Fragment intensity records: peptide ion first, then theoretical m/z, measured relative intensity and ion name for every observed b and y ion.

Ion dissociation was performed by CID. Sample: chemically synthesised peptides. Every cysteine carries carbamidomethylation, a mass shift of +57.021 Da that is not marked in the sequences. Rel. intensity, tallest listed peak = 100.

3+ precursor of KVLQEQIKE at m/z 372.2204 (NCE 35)
148.060 (24) y1
171.131 (1) b3(2+)
195.123 (4) y3(2+)
228.171 (15) b2
235.160 (34) b4(2+)
259.153 (17) y4(2+)
276.155 (33) y2
299.682 (35) b5(2+)
323.674 (23) y5(2+)
341.255 (46) b3
363.711 (39) b6(2+)
387.703 (22) y6(2+)
389.239 (100) y3
420.253 (10) b7(2+)
444.245 (20) y7(2+)
469.313 (37) b4
484.300 (58) b8(2+)
493.779 (6) y8(2+)
517.298 (49) y4
598.356 (16) b5
646.341 (16) y5
726.414 (8) b6
774.399 (1) y6
839.499 (14) b7

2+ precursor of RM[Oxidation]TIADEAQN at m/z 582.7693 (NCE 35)
261.119 (6) y2
295.160 (1) b5(2+)
304.144 (2) b2
332.156 (5) y3
352.673 (1) b6(2+)
405.191 (3) b3
417.195 (11) b7(2+)
452.713 (62) b8(2+)
461.199 (10) y4
516.743 (100) b9(2+)
518.276 (34) b4
576.226 (1) y5
589.313 (20) b5
647.263 (10) y6
704.340 (19) b6
760.347 (1) y7
833.382 (45) b7
861.395 (1) y8
904.419 (38) b8
1008.430 (1) y9
1032.478 (7) b9

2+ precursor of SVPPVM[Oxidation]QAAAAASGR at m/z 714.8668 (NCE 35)
232.140 (1) y2
284.160 (1) b3
302.164 (1) y7(2+)
319.172 (1) y3
381.213 (1) b4
390.210 (1) y4
461.247 (1) y5
475.230 (1) y10(2+)
480.282 (1) b5
524.764 (1) y11(2+)
532.284 (1) y6
573.290 (1) y12(2+)
603.321 (1) y7
621.817 (100) y13(2+)
627.317 (1) b6
671.351 (1) y14(2+)
674.358 (1) y8
755.376 (1) b7
802.417 (1) y9
826.413 (1) b8
897.450 (1) b9
949.452 (1) y10
968.487 (1) b10
1039.524 (1) b11
1048.520 (1) y11
1110.561 (1) b12
1145.573 (1) y12
1197.593 (1) b13
1242.626 (1) y13
1254.615 (1) b14

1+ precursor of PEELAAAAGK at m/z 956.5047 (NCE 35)
275.171 (1) y3
346.208 (15) y4
356.145 (45) b3
417.246 (27) y5
469.229 (42) b4
488.283 (22) y6
540.266 (28) b5
601.367 (24) y7
611.304 (60) b6
682.341 (100) b7
730.409 (36) y8
753.378 (75) b8
810.399 (27) b9
859.452 (4) y9

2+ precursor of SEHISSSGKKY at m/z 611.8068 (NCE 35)
182.081 (1) y1
217.082 (1) b2
310.176 (19) y2
321.148 (1) b6(2+)
335.182 (1) y6(2+)
354.141 (34) b3
378.698 (1) y7(2+)
393.175 (1) b8(2+)
435.240 (1) y8(2+)
438.271 (2) y3
457.222 (4) b9(2+)
467.225 (25) b4
495.293 (8) y4
503.769 (99) y9(2+)
521.270 (100) b10(2+)
554.257 (12) b5
568.291 (3) y10(2+)
582.325 (6) y5
641.289 (4) b6
669.357 (11) y6
728.321 (5) b7
756.389 (47) y7
785.342 (5) b8
869.473 (25) y8
913.437 (32) b9
1006.532 (6) y9
1041.532 (2) b10
1135.574 (1) y10

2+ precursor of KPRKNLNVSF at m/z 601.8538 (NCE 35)
226.155 (2) b2
253.118 (6) y2
352.187 (1) y3
369.243 (4) b6(2+)
382.256 (4) b3
411.229 (1) y7(2+)
426.264 (14) b7(2+)
466.230 (1) y4
475.798 (94) b8(2+)
489.280 (18) y8(2+)
510.351 (18) b4
519.314 (100) b9(2+)
537.806 (12) y9(2+)
579.314 (15) y5
624.394 (2) b5
693.357 (1) y6
737.478 (7) b6
821.452 (2) y7
851.521 (5) b7
950.589 (4) b8
977.553 (9) y8
1037.621 (2) b9
1074.605 (6) y9